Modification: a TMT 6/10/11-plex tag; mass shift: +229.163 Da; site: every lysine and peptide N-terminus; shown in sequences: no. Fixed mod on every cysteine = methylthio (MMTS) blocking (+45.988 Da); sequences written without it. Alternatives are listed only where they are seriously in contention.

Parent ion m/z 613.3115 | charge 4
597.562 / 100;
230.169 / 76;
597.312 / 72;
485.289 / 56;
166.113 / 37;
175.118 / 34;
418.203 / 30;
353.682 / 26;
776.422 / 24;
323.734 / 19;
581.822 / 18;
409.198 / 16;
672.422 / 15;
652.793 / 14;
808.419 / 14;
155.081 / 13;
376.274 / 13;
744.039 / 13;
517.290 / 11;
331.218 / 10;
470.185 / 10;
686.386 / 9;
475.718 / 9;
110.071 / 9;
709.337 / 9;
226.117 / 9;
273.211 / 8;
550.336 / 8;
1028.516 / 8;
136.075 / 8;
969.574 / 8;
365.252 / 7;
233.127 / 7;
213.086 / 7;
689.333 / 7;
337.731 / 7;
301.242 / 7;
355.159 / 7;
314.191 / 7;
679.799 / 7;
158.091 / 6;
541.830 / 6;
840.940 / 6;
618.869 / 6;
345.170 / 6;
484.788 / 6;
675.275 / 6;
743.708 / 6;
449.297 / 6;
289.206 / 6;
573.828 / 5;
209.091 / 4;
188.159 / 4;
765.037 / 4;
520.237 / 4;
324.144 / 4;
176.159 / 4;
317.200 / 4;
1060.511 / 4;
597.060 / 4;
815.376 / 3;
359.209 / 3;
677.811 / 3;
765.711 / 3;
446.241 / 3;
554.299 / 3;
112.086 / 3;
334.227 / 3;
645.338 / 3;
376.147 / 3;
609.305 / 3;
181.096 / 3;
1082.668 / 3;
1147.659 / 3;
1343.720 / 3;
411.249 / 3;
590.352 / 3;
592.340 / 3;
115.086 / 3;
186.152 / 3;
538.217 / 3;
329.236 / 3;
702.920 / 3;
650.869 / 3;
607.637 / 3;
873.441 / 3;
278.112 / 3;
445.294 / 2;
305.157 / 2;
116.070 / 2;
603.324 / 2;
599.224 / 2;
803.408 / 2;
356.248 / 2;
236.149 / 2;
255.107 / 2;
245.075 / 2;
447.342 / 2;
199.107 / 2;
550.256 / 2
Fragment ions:
* 597.56 = precursor-CH4SO(4+) isotope
* 230.17 = whole tag
* 597.31 = precursor-CH4SO(4+)
* 166.11 = y2(2+)
* 175.12 = y1
* 418.20 = y6(2+)
* 353.68 = y5(2+)
* 409.20 = y6-H2O(2+)
* 652.79 = y11(2+)
* 808.42 = b11(2+)
* 517.29 = b5(2+)
* 331.22 = y2
* 470.19 = PGAED internal
* 686.39 = b9(2+)
* 475.72 = y7(2+)
* 709.34 = y12(2+)
* 226.12 = PGA internal
* 136.08 = Y immonium
* 969.57 = b5-CH4SO
* 689.33 = y5-NH3
* 337.73 = b2(2+)
* 355.16 = PGAE internal
* 314.19 = y2-NH3
* 158.09 = y1-NH3
* 345.17 = y5-NH3(2+)
* 289.21 = a1
* 573.83 = b6(2+)
* 317.20 = b1
* 1060.51 = b15(2+)
* 815.38 = y14(2+)
* 446.24 = y3
* 112.09 = R-NH3 immonium
* 376.15 = PYD internal
* 609.31 = y4
* 411.25 = b3(2+)
* 650.87 = b8(2+)
* 305.16 = y4(2+)
* 599.22 = PGAEDE internal
Interpretation: SKM[Oxidation]PDLPGAEDEPYDRR [0.99]
Mods: oxidation on M3; Elemental formula: C99[13C]8H170N26[15N]2O35S; Calculated monoisotopic mass: 2449.2313 Da; Error: -5.9 ppm; Cleavages seen: 14 of 16; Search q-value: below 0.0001; Protein match: Kynurenine--oxoglutarate transaminase 1 (Kyat1, Q08415); Position in protein: 349-365; Species: Rattus norvegicus; Neutral mass: 2449.217 Da; Residues whose order the peaks leave open: P4-D5, P7-G8

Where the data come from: The study covers Mus musculus and Rattus norvegicus. The digesting enzyme was trypsin. MS/MS acquired on Q Exactive HF.